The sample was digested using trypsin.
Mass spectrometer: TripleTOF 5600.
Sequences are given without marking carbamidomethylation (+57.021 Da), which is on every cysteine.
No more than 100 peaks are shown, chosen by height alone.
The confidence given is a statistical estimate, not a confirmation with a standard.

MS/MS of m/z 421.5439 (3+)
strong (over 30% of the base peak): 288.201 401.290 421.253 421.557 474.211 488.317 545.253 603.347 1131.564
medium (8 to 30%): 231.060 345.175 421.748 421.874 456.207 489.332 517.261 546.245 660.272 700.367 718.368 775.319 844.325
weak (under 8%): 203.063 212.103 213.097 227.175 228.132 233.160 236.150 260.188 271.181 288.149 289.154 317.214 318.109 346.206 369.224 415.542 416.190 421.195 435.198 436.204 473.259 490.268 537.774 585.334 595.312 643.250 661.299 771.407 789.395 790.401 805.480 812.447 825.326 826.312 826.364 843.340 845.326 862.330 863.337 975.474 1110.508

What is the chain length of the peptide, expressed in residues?
Length: 11 residues.

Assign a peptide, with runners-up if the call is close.
RMGEADDSLLR
Est. probability: 99%
Other candidates: none

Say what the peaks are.
| m/z | ion |
|---|---|
| 227.175 | LL internal |
| 231.060 | DD internal |
| 236.150 | y4-NH3++ |
| 271.181 | y2-NH3 |
| 288.149 | b2 |
| 288.201 | y2 |
| 289.154 | b2 isotope |
| 318.109 | MGE internal |
| 345.175 | b3 |
| 401.290 | y3 |
| 415.542 | p-H2O+++ |
| 456.207 | b4-H2O |
| 474.211 | b4 |
| 488.317 | y4 |
| 545.253 | b5 |
| 585.334 | y5-H2O |
| 603.347 | y5 |
| 643.250 | b6-NH3 |
| 660.272 | b6 |
| 700.367 | y6-H2O |
| 718.368 | y6 |
| 771.407 | y7-H2O |
| 775.319 | b7 |
| 789.395 | y7 |
| 790.401 | y7 isotope |
| 844.325 | b8-H2O |
| 845.326 | b8-H2O isotope |
| 862.330 | b8 |
| 863.337 | b8 isotope |
| 975.474 | y9 |

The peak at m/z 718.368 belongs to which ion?
m/z 718.368 represents y6, namely the last 6 residues (DDSLLR), charge 1+.